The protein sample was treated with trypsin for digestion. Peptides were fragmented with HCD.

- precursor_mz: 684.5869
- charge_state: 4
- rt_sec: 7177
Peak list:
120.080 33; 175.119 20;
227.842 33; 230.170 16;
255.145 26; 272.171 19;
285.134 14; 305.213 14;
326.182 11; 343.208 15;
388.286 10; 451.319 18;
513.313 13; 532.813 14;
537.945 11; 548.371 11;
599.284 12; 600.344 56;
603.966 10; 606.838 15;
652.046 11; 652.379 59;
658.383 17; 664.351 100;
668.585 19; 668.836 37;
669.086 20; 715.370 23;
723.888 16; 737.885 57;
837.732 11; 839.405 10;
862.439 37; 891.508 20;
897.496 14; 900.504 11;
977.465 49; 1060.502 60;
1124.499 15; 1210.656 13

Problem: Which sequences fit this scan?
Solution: [TMTpro]-SK[TMTpro]GESDDFHM[Oxidation]DFDSAVAPR (confidence 0.99)

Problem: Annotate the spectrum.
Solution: 120.08 imm. F | 175.12 y1 | 255.15 y2-NH3 | 272.17 y2 | 285.13 FH internal | 305.21 tag ion | 326.18 y3-NH3 | 343.21 y3 | 513.31 y5 | 537.95 b9+++ | 600.34 y6 | 606.84 b6++ | 664.35 b7++ | 668.59 precursor-CH4SO++++ | 668.84 precursor-CH4SO++++ iso1 | 669.09 precursor-CH4SO++++ iso2 | 715.37 y7 | 737.89 b8++ | 862.44 y8 | 977.47 y9 | 1060.50 y10-CH4SO | 1124.50 y10

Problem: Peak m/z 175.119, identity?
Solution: m/z 175.119 is identified as y1, representing the last residue (R), charge 1+.

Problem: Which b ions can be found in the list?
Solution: b6, b7, b8 and b9.

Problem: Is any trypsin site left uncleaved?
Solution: Uncut after K2; total 1.